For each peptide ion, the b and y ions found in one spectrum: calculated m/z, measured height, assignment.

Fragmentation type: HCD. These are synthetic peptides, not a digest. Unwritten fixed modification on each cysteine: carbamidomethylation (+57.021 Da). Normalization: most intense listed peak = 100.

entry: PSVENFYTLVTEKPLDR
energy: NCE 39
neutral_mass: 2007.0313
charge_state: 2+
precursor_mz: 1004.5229
data:
- [175.119, 100, "y(1)"]
- [185.092, 67, "b(2)"]
- [284.160, 20, "b(3)"]
- [413.203, 46, "b(4)"]
- [500.283, 62, "y(4)"]
- [628.378, 51, "y(5)"]
- [674.314, 9, "b(6)"]
- [757.420, 12, "y(6)"]
- [858.468, 48, "y(7)"]
- [957.536, 41, "y(8)"]
- [1070.620, 31, "y(9)"]
- [1171.668, 45, "y(10)"]
- [1334.731, 50, "y(11)"]
- [1481.800, 16, "y(12)"]
- [1595.843, 10, "y(13)"]

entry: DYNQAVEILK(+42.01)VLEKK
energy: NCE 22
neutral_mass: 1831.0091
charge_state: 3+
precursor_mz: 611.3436
data:
- [275.208, 1, "y(2)"]
- [279.098, 19, "b(2)"]
- [393.140, 3, "b(3)"]
- [521.199, 3, "b(4)"]
- [571.363, 3, "y(9)++"]
- [592.236, 1, "b(5)"]
- [620.897, 10, "y(10)++"]
- [656.416, 21, "y(11)++"]
- [720.445, 20, "y(12)++"]
- [777.467, 100, "y(13)++"]

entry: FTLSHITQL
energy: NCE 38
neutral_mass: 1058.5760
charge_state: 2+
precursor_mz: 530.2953
data:
- [132.102, 100, "y(1)"]
- [249.123, 69, "b(2)"]
- [260.160, 14, "y(2)"]
- [293.653, 4, "b(5)++"]
- [361.208, 9, "y(3)"]
- [362.207, 3, "b(3)"]
- [474.292, 5, "y(4)"]
- [586.298, 62, "b(5)"]
- [611.351, 16, "y(5)"]
- [698.383, 15, "y(6)"]
- [699.382, 40, "b(6)"]
- [800.430, 14, "b(7)"]
- [811.467, 15, "y(7)"]
- [912.515, 13, "y(8)"]
- [928.489, 7, "b(8)"]

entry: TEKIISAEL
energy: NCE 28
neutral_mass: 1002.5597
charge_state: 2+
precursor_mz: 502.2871
data:
- [132.102, 100, "y(1)"]
- [231.098, 20, "b(2)"]
- [261.145, 17, "y(2)"]
- [332.182, 4, "y(3)"]
- [336.700, 1, "b(6)++"]
- [359.193, 10, "b(3)"]
- [372.219, 8, "b(7)++"]
- [419.214, 7, "y(4)"]
- [436.740, 14, "b(8)++"]
- [472.277, 31, "b(4)"]
- [532.298, 3, "y(5)"]
- [585.361, 32, "b(5)"]
- [672.393, 16, "b(6)"]
- [743.430, 50, "b(7)"]
- [773.477, 25, "y(7)"]
- [872.472, 47, "b(8)"]
- [902.519, 3, "y(8)"]

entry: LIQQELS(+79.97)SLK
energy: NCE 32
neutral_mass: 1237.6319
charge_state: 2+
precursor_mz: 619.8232
data:
- [147.113, 96, "y(1)"]
- [227.175, 100, "b(2)"]
- [260.197, 28, "y(2)"]
- [347.229, 19, "y(3)"]
- [355.234, 33, "b(3)"]
- [514.227, 43, "y(4)"]
- [612.335, 12, "b(5)"]
- [756.354, 18, "y(6)"]
- [884.412, 14, "y(7)"]
- [1012.471, 14, "y(8)"]

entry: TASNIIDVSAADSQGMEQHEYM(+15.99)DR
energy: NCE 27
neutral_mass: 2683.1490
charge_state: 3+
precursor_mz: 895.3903
data:
- [173.092, 16, "b(2)"]
- [175.119, 6, "y(1)"]
- [260.124, 3, "b(3)"]
- [290.146, 2, "y(2)"]
- [374.167, 16, "b(4)"]
- [433.677, 1, "y(6)++"]
- [437.181, 3, "y(3)"]
- [487.251, 32, "b(5)"]
- [600.245, 5, "y(4)"]
- [600.335, 5, "b(6)"]
- [656.258, 4, "y(10)++"]
- [715.362, 5, "b(7)"]
- [729.287, 7, "y(5)"]
- [763.804, 11, "y(12)++"]
- [821.317, 7, "y(13)++"]
- [856.836, 17, "y(14)++"]
- [866.346, 8, "y(6)"]
- [892.354, 19, "y(15)++"]
- [935.870, 65, "y(16)++"]
- [985.404, 28, "y(17)++"]
- [994.405, 5, "y(7)"]
- [1042.918, 66, "y(18)++"]
- [1099.460, 100, "y(19)++"]
- [1123.447, 4, "y(8)"]
- [1124.495, 4, "b(21)++"]
- [1156.002, 16, "y(20)++"]
- [1213.023, 7, "y(21)++"]
- [1256.539, 8, "y(22)++"]
- [1311.509, 6, "y(10)"]
- [1526.600, 4, "y(12)"]
- [1641.627, 2, "y(13)"]
- [1712.664, 2, "y(14)"]
- [1870.733, 1, "y(16)"]

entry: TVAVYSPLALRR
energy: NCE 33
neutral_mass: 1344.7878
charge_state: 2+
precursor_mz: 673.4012
data:
- [175.119, 61, "y(1)"]
- [201.123, 81, "b(2)"]
- [272.160, 100, "b(3)"]
- [363.243, 8, "y(6)++"]
- [371.229, 31, "b(4)"]
- [406.759, 7, "y(7)++"]
- [488.290, 17, "y(8)++"]
- [537.825, 18, "y(9)++"]
- [573.343, 55, "y(10)++"]
- [622.877, 10, "y(11)++"]
- [725.478, 33, "y(6)"]
- [812.510, 21, "y(7)"]
- [902.498, 7, "b(9)"]
- [975.573, 47, "y(8)"]
- [1145.679, 30, "y(10)"]

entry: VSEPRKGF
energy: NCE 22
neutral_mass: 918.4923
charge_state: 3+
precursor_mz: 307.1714
data:
- [166.086, 2, "y(1)"]
- [187.108, 1, "b(2)"]
- [223.108, 1, "y(2)"]
- [302.682, 32, "y(5)++"]
- [367.203, 3, "y(6)++"]
- [410.719, 100, "y(7)++"]
- [604.357, 37, "y(5)"]

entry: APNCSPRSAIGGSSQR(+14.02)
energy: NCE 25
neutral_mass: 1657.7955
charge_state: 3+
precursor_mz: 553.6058
data:
- [169.097, 11, "b(2)"]
- [283.140, 2, "b(3)"]
- [303.154, 2, "y(6)++"]
- [359.696, 2, "y(7)++"]
- [435.698, 2, "b(8)++"]
- [443.171, 2, "b(4)"]
- [471.217, 11, "b(9)++"]
- [491.257, 2, "y(4)"]
- [527.759, 11, "b(10)++"]
- [548.279, 23, "y(5)"]
- [556.269, 4, "b(11)++"]
- [565.307, 19, "y(11)++"]
- [605.300, 28, "y(6)"]
- [608.823, 38, "y(12)++"]
- [688.839, 40, "y(13)++"]
- [718.384, 4, "y(7)"]
- [745.860, 100, "y(14)++"]
- [794.386, 15, "y(15)++"]
- [941.426, 4, "b(9)"]